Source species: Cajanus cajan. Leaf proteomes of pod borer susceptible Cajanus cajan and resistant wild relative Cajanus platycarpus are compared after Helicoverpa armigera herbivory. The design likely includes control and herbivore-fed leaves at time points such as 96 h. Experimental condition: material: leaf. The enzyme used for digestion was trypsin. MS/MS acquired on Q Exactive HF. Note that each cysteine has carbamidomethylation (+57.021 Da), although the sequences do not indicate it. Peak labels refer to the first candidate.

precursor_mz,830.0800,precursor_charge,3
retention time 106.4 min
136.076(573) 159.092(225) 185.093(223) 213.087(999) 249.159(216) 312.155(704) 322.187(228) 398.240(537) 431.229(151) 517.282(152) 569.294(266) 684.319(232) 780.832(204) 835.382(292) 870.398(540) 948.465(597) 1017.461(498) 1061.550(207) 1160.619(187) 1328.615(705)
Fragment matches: y5 569.294 | y6 684.319 | y7 870.398 | y8 1017.461 | y11 1328.615 | b7 835.382 | b8 948.465 | b9 1061.550 | b10 1160.619 | a2 249.159 | int(PD-CO) 185.093 | int(PD) 213.087 | int(VPD) 312.155 | imm(Y) 136.076 | imm(W) 159.092
Top hit: LYADKEDILVPDVFWDYTSAK
Assignment confidence: strong, 90%
PTMs: none; Formula: C117H170N24O36; Monoisotopic mass: 2487.2210 Da; Precursor mass error: -1.1 ppm; Matched intensity: 84%; Backbone bonds with an ion: 8 of 20; Organism: Cajanus cajan; Neutral mass: 2487.218 Da; Order not fixed by the main ion series: L1-D7, P11-V13, Y17-K21